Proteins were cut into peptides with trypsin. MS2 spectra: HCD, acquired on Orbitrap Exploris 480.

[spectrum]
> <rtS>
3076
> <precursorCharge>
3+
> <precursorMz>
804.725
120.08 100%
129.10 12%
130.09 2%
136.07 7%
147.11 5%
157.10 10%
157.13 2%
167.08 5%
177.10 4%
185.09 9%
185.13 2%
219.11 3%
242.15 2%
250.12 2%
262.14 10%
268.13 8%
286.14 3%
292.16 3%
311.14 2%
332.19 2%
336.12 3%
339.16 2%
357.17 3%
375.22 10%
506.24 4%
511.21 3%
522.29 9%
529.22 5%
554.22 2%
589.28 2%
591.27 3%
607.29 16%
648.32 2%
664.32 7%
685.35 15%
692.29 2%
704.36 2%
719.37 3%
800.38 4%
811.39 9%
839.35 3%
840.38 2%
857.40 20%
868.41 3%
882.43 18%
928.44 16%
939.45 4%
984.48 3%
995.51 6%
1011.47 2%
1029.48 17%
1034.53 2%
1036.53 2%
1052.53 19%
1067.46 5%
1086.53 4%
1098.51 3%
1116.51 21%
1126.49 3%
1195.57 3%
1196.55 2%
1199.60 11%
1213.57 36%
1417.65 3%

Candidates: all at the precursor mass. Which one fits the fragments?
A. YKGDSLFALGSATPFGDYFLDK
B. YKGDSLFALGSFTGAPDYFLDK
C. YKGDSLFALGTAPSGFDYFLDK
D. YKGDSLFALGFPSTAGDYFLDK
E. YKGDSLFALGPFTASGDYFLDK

Option D, YKGDSLFALGFPSTAGDYFLDK. Compare the matched b and y ions: 14 for A, 13 for B, 13 for C, 20 for D and 15 for E.

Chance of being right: 0.99
Annotated peaks: imm. F 120.08, y1-H2O 129.10, y1-NH3 130.09, imm. Y 136.07, y1 147.11, PS-CO internal 157.10, AL-CO internal 157.13, PS-H2O internal 167.08, PS internal 185.09, AL internal 185.13, FA internal 219.11, ALG internal 242.15, y2 262.14, PST-H2O internal 268.13, PST internal 286.14, b2 292.16, YF internal 311.14, LFA internal 332.19, GDY internal 336.12, y3 375.22, y9-H2O 2+ 506.24, y4 522.29, PSTAGD internal 529.22, y11 2+ 607.29, b6 664.32, y5 685.35, y6 800.38, b7 811.39, y7 857.40, b8 882.43, y8 928.44, b9 995.51, y9-H2O 1011.47, y9 1029.48, b10-H2O 1034.53, b10 1052.53, y10-H2O 1098.51, y10 1116.51, b11 1199.60, y11 1213.57, y13 1417.65